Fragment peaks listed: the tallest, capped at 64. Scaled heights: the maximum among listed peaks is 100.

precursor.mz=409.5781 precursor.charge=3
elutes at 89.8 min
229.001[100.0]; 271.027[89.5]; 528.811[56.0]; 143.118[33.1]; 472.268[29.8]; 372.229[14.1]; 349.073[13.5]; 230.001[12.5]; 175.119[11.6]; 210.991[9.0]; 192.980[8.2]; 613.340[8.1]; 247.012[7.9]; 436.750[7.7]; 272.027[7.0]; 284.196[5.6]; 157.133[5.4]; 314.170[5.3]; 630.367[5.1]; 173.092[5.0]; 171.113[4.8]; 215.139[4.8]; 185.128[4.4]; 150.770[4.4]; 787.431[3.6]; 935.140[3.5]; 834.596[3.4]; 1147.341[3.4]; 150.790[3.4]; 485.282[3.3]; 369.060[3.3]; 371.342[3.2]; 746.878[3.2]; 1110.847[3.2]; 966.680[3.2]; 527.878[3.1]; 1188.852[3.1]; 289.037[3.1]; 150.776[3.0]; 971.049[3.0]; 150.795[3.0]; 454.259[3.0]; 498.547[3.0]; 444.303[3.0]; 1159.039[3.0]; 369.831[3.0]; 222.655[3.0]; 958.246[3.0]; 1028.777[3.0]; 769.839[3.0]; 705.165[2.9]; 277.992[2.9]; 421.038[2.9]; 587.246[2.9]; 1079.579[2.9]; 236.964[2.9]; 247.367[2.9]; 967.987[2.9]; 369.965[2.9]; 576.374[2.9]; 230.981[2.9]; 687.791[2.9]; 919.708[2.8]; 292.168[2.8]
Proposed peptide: GILAEIGELRR
Assignment confidence: 0.99
PTMs: none | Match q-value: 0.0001 | Protein: BRO1 domain-containing protein (CHLRE_01g004350v5, A0A2K3E4X9) | Residues: 443-453 | Order taken from the database: G1-I2, G7-E8, L9-R10
Ion assignments:
a2	143.118
b2	171.113
y1	175.119
y3++	222.655
b3	284.196
int LAE	314.170
y6++	372.229
y7++	436.750
y3	444.303
y8++	472.268
y9++	528.811
y5-NH3	613.340
y5	630.367

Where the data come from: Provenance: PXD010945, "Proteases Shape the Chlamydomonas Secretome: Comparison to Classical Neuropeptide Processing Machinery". Sample origin: Chlamydomonas reinhardtii. Sample conditions: material: soluble secretome of mating gametes; extract: SDS-PAGE gel slice, tryptic digest. The enzyme used for digestion was trypsin. These spectra were measured on Orbitrap Fusion.